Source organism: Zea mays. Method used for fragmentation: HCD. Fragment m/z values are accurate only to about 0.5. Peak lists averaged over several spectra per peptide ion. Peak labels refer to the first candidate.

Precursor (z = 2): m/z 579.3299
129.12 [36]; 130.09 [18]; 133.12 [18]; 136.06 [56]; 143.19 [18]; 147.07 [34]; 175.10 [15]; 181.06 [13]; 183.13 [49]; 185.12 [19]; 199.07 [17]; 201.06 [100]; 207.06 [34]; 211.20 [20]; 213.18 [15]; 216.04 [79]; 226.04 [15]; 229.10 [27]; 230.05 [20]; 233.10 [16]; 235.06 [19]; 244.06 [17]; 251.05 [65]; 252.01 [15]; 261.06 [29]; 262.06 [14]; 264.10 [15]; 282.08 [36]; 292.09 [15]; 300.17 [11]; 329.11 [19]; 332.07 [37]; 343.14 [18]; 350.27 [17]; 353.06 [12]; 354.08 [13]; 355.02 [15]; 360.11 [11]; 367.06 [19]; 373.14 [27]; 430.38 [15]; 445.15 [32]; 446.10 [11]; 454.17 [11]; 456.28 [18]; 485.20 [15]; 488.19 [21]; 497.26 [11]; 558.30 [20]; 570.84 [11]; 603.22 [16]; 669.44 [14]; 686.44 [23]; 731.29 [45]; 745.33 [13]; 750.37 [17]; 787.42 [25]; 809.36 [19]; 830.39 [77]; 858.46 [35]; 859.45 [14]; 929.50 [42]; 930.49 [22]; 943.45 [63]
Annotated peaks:
| m/z | ion |
|---|---|
| 147.07 | y_1+ +K |
| 261.06 | y_2+ +N |
| 332.07 | y_3+ +A |
| 445.15 | y_4+ +I |
| 558.30 | y_5+ +I |
| 686.44 | y_6+ +Q |
| 787.42 | y_7+ +T |
| 858.46 | y_8+ +A |
| 929.50 | y_9+ +A |
| 229.10 | b_2+ +EV |
| 300.17 | b_3+ +A |
| 129.12 | y_1-H2O+ |
| 244.06 | y_2-NH3+ |
| 282.08 | b_3-H2O+ |
| 353.06 | b_4-H2O+ |
| 454.17 | b_5-H2O+ |
| 809.36 | b_8-NH3+ |
| 201.06 | a_2+ |
| 343.14 | a_4+ |
| 446.10 | y_4+ M+1 |
| 859.45 | y_8+ M+1 |
| 930.49 | y_9+ M+1 |
First choice: EVAATQIIANK
Posterior probability: 99%
PTMs: none
Theoretical neutral mass: 1156.6452 Da
Share of listed intensity explained: 37%
Bond coverage: 9 of 10